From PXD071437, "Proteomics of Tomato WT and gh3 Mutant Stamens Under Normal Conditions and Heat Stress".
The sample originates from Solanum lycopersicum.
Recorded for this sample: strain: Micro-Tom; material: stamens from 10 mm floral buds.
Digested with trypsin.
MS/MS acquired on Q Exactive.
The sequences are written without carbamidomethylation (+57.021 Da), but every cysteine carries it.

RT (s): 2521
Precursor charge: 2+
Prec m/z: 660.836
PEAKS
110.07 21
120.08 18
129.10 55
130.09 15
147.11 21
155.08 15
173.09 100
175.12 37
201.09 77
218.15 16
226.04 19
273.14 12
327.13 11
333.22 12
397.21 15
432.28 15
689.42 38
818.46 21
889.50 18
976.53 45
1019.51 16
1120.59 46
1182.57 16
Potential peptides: {"AEGSSAESVATLAK": "firm"}
Formula: C54H93N15O23; Theoretical neutral mass: 1319.6569 Da; Share of listed intensity explained: 73%; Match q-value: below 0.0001; Species: Solanum lycopersicum; Neutral mass: 1319.657 Da
Peak assignments: 129.10 (y1-H2O); 130.09 (y1-NH3); 147.11 (y1); 173.09 (a2); 201.09 (b2); 218.15 (y2); 327.13 (b4-H2O); 432.28 (y4); 689.42 (y7); 818.46 (y8); 889.50 (y9); 976.53 (y10); 1120.59 (y12)